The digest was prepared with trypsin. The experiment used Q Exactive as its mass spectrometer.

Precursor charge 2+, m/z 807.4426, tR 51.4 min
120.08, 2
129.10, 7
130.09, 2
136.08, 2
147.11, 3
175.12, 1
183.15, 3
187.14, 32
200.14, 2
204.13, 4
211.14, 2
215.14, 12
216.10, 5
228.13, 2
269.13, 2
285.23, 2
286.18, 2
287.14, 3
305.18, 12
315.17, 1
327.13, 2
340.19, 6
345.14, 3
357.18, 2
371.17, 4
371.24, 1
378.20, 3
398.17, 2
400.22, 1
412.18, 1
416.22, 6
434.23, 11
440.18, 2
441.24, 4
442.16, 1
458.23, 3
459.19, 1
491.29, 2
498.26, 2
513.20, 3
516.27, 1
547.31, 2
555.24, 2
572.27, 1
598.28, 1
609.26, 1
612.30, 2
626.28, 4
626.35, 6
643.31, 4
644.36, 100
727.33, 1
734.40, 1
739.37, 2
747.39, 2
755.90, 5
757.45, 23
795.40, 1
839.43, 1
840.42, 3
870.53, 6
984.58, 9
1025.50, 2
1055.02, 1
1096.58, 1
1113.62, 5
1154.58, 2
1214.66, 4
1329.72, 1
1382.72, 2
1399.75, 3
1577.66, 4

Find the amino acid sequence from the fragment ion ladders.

Precursor m/z = 807.4426, charge = 2+, neutral mass = 1612.871 Da.

Here is the y series, read from the C-terminus and starting from water plus a proton (19.018):
y1 147.11: +128.09 = K
y2 204.13: +57.02 = G
y3 305.18: +101.05 = T
y4 434.23: +129.05 = E
y5 547.31: +113.08 = L/I
y6 644.36: +97.05 = P
y7 757.45: +113.09 = L/I
y8 870.53: +113.08 = L/I
y9 984.58: +114.05 = N
y10 1113.62: +129.04 = E
y11 1214.66: +101.04 = T
y13 1399.75: +185.09 = a gap that fits A + N, or G + Q (order open)
From the last y ion to the whole peptide (MH+): 214.13 = a gap that fits L/I + T (order open)

Stepping through the b ions from the N-terminus, beginning from a proton (1.007):
b2 215.14: +214.13 = a gap that fits L/I + T (order open)
b3 286.18: +71.04 = A
b4 400.22: +114.04 = N

Combined: <214.13>ANTENLLPLETGK. These steps give only the mass of each gap. L is written for L/I.

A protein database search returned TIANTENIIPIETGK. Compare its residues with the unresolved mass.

The gap of 214.13 is TI, calculated 214.132.
Calculated mass 1612.867 Da; observed 1612.871 Da.

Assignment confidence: very strong
Marked peaks: 129.10 -> y1-H2O; 130.09 -> y1-NH3; 147.11 -> y1; 183.15 -> int. IP-CO; 187.14 -> a2; 200.14 -> int. NI-CO; 204.13 -> y2; 211.14 -> int. IP; 215.14 -> b2; 216.10 -> int. NT; 228.13 -> int. NI; 269.13 -> int. ANT-H2O; 286.18 -> b3; 287.14 -> int. ANT; 305.18 -> y3; 327.13 -> int. NTE-H2O; 340.19 -> int. PIE; 345.14 -> int. NTE; 357.18 -> int. ENI; 400.22 -> b4; 416.22 -> y4-H2O; 434.23 -> y4; 441.24 -> int. PIET; 458.23 -> int. TENI; 459.19 -> int. NTEN; 498.26 -> int. PIETG; 547.31 -> y5; 612.30 -> b6-H2O; 626.35 -> y6-H2O; 644.36 -> y6; 727.33 -> b7-NH3; 757.45 -> y7; 839.43 -> b8-H2O; 840.42 -> b8-NH3; 870.53 -> y8; 984.58 -> y9; 1096.58 -> y10-NH3; 1113.62 -> y10; 1214.66 -> y11; 1382.72 -> y13-NH3; 1399.75 -> y13